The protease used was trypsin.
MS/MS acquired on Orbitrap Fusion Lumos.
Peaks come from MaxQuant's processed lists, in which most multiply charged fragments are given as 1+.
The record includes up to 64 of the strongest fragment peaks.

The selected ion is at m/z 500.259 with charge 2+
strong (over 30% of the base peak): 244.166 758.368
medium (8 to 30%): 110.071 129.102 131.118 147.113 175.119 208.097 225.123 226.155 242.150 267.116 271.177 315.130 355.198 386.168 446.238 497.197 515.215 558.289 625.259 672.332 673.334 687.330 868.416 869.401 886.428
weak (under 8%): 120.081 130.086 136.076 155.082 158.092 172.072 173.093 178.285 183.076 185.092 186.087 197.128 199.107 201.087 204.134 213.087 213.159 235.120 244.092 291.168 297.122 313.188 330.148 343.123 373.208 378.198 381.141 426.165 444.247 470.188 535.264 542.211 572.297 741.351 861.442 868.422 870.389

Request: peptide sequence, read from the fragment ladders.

Precursor m/z 500.259, charge 2+, neutral mass 998.503 Da.

y series read C-terminus first; origin at water plus a proton (19.018):
y1 147.113: +128.095 = K
y2 244.166: +97.053 = P
y3 373.208: +129.042 = E
y4 444.247: +71.039 = A
y5 558.289: +114.042 = N
y6 687.330: +129.041 = E
y7 758.368: +71.038 = A
y8 886.428: +128.060 = Q
From: last y ion; to: whole peptide (MH+); difference: 113.08 = L/I

b series, read from the N-terminus, beginning at a proton (1.007):
b2 242.150: +241.143 = maybe L/I + Q; order not shown
b3 313.188: +71.038 = A

Matched peptide: IQAENAEPK. Calculated mass: 998.503 Da. Telling L from I takes more than these masses.

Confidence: very high, 99%
Labelled peaks: 129.10 [y1-H2O], 130.09 [y1-NH3], 147.11 [y1], 158.09 [internal-NA-CO], 173.09 [internal-AE-CO], 183.08 [internal-AE-H2O], 186.09 [internal-NA], 201.09 [internal-AE], 225.12 [b2-NH3], 226.16 [y2-H2O], 242.15 [b2], 244.09 [internal-EN], 244.17 [y2], 297.12 [internal-AEN-H2O], 313.19 [b3], 315.13 [internal-AEN], 355.20 [y3-H2O], 373.21 [y3], 386.17 [internal-AENA], 444.25 [y4], 558.29 [y5], 687.33 [y6], 758.37 [y7], 868.42 [y8-H2O], 869.40 [y8-NH3], 886.43 [y8]